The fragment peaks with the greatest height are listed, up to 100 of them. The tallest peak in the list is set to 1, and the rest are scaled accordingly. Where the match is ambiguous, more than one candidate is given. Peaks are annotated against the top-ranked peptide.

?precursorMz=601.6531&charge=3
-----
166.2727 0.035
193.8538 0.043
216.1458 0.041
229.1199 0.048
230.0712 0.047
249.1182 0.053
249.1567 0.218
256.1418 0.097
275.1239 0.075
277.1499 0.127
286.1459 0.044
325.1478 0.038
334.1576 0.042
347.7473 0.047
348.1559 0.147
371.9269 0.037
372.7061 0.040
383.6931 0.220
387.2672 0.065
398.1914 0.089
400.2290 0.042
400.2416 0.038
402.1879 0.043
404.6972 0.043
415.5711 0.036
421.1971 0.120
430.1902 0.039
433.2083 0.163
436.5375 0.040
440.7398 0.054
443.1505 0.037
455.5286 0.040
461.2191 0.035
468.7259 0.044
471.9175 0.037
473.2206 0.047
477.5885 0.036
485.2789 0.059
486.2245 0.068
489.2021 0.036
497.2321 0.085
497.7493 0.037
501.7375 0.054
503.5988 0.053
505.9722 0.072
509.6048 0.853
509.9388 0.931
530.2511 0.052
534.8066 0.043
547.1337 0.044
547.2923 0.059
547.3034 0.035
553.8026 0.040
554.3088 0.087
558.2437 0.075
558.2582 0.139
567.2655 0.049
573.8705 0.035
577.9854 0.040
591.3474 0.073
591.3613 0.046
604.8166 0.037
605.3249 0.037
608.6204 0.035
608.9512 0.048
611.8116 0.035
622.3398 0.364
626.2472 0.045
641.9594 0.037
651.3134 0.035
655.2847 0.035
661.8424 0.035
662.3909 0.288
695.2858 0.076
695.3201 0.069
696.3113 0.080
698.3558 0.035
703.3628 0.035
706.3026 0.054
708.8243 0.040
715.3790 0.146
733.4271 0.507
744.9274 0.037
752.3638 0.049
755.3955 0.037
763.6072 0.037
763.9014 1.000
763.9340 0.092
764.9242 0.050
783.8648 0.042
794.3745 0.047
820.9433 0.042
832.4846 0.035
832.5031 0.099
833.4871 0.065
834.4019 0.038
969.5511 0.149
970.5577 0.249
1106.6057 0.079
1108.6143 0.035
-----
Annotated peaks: 249.1567 -> a2+, 277.1499 -> b2+, 387.2672 -> y3+, 485.2789 -> y9++, 486.2245 -> b7++, 509.6048 -> y13+++, 509.9388 -> y13+++ isotope, 553.8026 -> y10++, 591.3613 -> y5+, 622.3398 -> y11++, 662.3909 -> y6+, 715.3790 -> y12++, 733.4271 -> y7+, 755.3955 -> y13-NH3++, 763.9014 -> y13++, 794.3745 -> int(PWHHHV), 832.5031 -> y8+, 834.4019 -> b6+, 969.5511 -> y9+, 1106.6057 -> y10+
Proposed sequence: YLPWHHHVAAGFVLR
Confidence: 99%
Modified residues: none; Theoretical neutral mass: 1801.9529 Da; Explained intensity: 53%; Cleavages seen: 10 of 14; Source protein: Gastric inhibitory polypeptide receptor (GIPR, P48546); Protein positions: 87-101; Taxon: Homo sapiens; Residues the ladder does not order: Y1-L2, G11-F12, V13-R15

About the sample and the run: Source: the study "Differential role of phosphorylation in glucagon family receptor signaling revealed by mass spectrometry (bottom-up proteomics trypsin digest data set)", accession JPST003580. The sample was sourced from Homo sapiens. The sample: strain: FreeStyle 293-F; material: cells; treatment: vehicle (DMSO); time: 10 min. Proteins were digested with trypsin.